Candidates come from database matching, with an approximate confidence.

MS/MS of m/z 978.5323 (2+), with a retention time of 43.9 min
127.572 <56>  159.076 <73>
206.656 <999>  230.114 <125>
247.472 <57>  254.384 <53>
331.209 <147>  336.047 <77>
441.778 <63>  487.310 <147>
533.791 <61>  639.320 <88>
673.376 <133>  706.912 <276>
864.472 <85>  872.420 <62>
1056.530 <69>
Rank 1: SAAAGADLLIIATDADRVGR
Probability: 0.90
Chemical formula: C82H142N26O29
Explained intensity: 37%
Protein match: Toprim domain-containing protein (PF1867, Q8TZW0)
Taxon: Pyrococcus furiosus
Residues whose order the peaks leave open: S1-A2, A4-D7, L8-D14, A15-D16, V18-R20
Explained peaks: y13++ = 706.91, y3 = 331.21, y4 = 487.31, y6 = 673.38, b3 = 230.11, b2 = 159.08, y8-NH3 = 872.42

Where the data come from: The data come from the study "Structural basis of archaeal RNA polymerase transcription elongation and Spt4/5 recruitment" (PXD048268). Sample source (organism): Pyrococcus furiosus. Sample conditions: material: His-tag affinity eluate from cell lysate; genotype: His-tagged rpoD (RNA polymerase subunit D); treatment: pulldown bait: His-tagged RNA polymerase; time: 12 hours growth; medium: half-strength SME with yeast extract, peptone, pyruvate; setting: 95 °C, anaerobic. The proteins were cleaved with trypsin. Recorded on Q Exactive HF.